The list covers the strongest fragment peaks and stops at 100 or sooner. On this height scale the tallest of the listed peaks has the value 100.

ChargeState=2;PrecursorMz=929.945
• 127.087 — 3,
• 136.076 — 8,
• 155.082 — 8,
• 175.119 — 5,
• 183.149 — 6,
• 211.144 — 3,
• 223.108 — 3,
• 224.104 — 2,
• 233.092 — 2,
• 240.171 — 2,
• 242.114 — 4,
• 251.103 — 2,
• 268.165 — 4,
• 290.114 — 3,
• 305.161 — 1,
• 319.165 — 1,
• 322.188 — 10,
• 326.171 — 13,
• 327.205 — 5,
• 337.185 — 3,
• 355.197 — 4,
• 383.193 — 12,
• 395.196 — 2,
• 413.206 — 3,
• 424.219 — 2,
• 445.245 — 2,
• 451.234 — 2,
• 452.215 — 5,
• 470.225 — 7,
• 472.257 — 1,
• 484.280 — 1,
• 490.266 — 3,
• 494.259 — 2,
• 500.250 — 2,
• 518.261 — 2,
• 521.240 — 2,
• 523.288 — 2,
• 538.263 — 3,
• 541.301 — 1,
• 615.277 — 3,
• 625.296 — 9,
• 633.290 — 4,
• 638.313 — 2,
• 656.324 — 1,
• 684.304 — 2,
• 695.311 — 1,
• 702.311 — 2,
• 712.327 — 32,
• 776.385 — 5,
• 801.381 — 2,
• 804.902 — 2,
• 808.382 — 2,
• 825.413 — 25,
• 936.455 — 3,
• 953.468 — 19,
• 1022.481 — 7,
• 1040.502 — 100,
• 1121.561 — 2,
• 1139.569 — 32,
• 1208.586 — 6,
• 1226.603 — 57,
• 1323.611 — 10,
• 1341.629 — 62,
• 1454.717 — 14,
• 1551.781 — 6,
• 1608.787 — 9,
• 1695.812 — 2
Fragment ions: {"y1": 175.119, "y2": 322.188, "y3": 451.234, "y4": 538.263, "y5": 625.296, "y6": 712.327, "y7": 825.413, "y8": 953.468, "y9": 1040.502, "y10": 1139.569, "y11": 1226.603, "y12": 1341.629, "y13": 1454.717, "y14": 1551.781, "y14²⁺": 776.385, "y15": 1608.787, "y15²⁺": 804.902, "y16": 1695.812, "b2": 251.103, "b5": 518.261, "b6": 633.290, "y2-NH3": 305.161, "y4-NH3": 521.240, "y7-NH3": 808.382, "y9-H2O": 1022.481, "y10-H2O": 1121.561, "y11-H2O": 1208.586, "y12-H2O": 1323.611, "b2-H2O": 233.092, "b3-H2O": 290.114, "b5-H2O": 500.250, "b6-H2O": 615.277, "b7-H2O": 702.311, "b8-H2O": 801.381, "a2": 223.108, "a5": 490.266, "internal GP-CO": 127.087, "internal GP": 155.082, "internal PL-CO": 183.149, "internal PL": 211.144, "internal SGP-H2O": 224.104, "internal SGP": 242.114, "internal GPL": 268.165, "internal PLD": 326.171, "internal SGPL": 355.197, "internal GPLD": 383.193, "internal PLDS": 413.206, "immonium Y": 136.076}
Peptide: YSGPLDSVSQLSSSEFR, 99%
Modifications: none | Share of listed intensity explained: 92% | Bonds covered: 16 of 16 | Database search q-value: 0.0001 | Protein: V-type proton ATPase subunit S1 (LOC113505484, A0A7E5WTY8) | Position in protein: 34-50 | Species: Trichoplusia ni

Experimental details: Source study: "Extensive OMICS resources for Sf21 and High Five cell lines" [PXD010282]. Organisms in this study: Spodoptera frugiperda and Trichoplusia ni. Sample conditions: strain: High Five; material: cells; extract: tryptic peptides, high pH reversed-phase prefractionated; method: MaxQuant Andromeda peak list, HCD FTMS. The digesting enzyme was trypsin. Note that fragments of known charge are reported as if singly charged.